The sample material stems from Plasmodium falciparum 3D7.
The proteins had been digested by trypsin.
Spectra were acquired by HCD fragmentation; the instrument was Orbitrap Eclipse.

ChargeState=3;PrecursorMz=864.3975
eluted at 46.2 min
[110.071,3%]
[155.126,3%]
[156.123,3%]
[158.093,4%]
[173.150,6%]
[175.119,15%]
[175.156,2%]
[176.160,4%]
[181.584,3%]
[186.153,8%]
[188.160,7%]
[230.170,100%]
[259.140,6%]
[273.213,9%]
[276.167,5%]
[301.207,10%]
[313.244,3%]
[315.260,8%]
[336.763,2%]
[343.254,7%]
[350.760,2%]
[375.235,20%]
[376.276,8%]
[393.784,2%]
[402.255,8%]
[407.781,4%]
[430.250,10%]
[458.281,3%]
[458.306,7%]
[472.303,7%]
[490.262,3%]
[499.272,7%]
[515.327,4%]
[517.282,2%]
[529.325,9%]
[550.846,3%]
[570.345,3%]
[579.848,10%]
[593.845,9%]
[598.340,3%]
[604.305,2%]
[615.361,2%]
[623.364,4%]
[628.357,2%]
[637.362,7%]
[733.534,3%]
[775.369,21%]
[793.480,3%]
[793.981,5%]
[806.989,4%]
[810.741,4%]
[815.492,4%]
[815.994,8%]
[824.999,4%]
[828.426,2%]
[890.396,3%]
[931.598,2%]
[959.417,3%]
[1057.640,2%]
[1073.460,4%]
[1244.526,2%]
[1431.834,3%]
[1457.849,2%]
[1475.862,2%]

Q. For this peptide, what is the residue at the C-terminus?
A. Arginine (R)

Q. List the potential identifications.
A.
* [+229.1629]-LK[+229.1629]NENESM[+15.9949]NS[+79.9663]DGNNDVTR [good]
* [+229.1629]-LK[+229.1629]NENES[+79.9663]M[+15.9949]NSDGNNDVTR [speculative]
These differ only in where the modification sits.

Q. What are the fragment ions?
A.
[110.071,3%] ?
[155.126,3%] ?
[156.123,3%] ?
[158.093,4%] y1-NH3
[173.150,6%] ?
[175.119,15%] y1
[175.156,2%] ?
[176.160,4%] ?
[181.584,3%] ?
[186.153,8%] ?
[188.160,7%] ?
[230.170,100%] whole tag
[259.140,6%] y2-NH3
[273.213,9%] ?
[276.167,5%] y2
[301.207,10%] ?
[313.244,3%] ?
[315.260,8%] a1
[336.763,2%] ?
[343.254,7%] b1
[350.760,2%] b2++
[375.235,20%] y3
[376.276,8%] ?
[393.784,2%] ?
[402.255,8%] ?
[407.781,4%] b3++
[430.250,10%] ?
[458.281,3%] ?
[458.306,7%] ?
[472.303,7%] b4++
[490.262,3%] y4
[499.272,7%] ?
[515.327,4%] ?
[517.282,2%] ?
[529.325,9%] b5++
[550.846,3%] ?
[570.345,3%] ?
[579.848,10%] ?
[593.845,9%] b6++
[598.340,3%] ?
[604.305,2%] y5
[615.361,2%] ?
[623.364,4%] ?
[628.357,2%] b7-H2O++
[637.362,7%] b7++
[733.534,3%] ?
[775.369,21%] y7
[793.480,3%] ?
[793.981,5%] ?
[806.989,4%] ?
[810.741,4%] ?
[815.492,4%] ?
[815.994,8%] ?
[824.999,4%] ?
[828.426,2%] ?
[890.396,3%] y8
[931.598,2%] ?
[959.417,3%] y9-H3PO4
[1057.640,2%] b5
[1073.460,4%] y10-H3PO4
[1244.526,2%] ?
[1431.834,3%] ?
[1457.849,2%] ?
[1475.862,2%] ?

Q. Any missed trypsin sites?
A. The sequence shows 1: after K2.

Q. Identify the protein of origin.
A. mRNA-decapping enzyme subunit 1, putative (PF3D7_1032100, Q8IJ85), residues 149 to 166.

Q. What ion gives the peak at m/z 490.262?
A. m/z 490.262 is labelled y4, which refers to the last 4 residues (DVTR), charge 1+.

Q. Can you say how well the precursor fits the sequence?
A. Error in ppm: -1.1 (calculated m/z 864.3985).